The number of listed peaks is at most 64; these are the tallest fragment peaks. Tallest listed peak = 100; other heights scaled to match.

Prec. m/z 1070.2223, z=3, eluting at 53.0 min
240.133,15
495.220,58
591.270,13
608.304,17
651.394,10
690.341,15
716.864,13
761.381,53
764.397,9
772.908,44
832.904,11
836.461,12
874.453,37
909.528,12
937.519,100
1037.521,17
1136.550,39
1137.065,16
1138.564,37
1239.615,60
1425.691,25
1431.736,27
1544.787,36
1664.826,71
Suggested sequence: GRPVAGIGQTPPGQDIPAAWTTYLAVSDVDR
Chance of being right: 90%
Mods: none | Chemical formula: C142H222N40O45 | Mass error: +4.3 ppm | Species: Amycolatopsis mediterranei | Residues the ladder does not order: G1-I7, G8-Q9, P11-D15, P17-A19, S27-R31
Assignments: 240.133 -> internal PAA, 495.220 -> internal PPGQD, 591.270 -> y5, 608.304 -> internal PPGQDI, 651.394 -> b7, 690.341 -> y6, 761.381 -> y7, 764.397 -> b16-NH3^2+, 772.908 -> b16^2+, 832.904 -> y15^2+, 836.461 -> b9, 874.453 -> y8, 937.519 -> b10, 1037.521 -> y9, 1136.550 -> y21^2+, 1138.564 -> y10, 1239.615 -> y11, 1425.691 -> y12, 1431.736 -> b15, 1544.787 -> b16, 1664.826 -> y15

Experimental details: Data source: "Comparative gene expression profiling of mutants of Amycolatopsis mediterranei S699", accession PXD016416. The origin of the sample is Amycolatopsis mediterranei S699. Sample conditions: material: cells. enzyme=trypsin. Instrument | Q Exactive.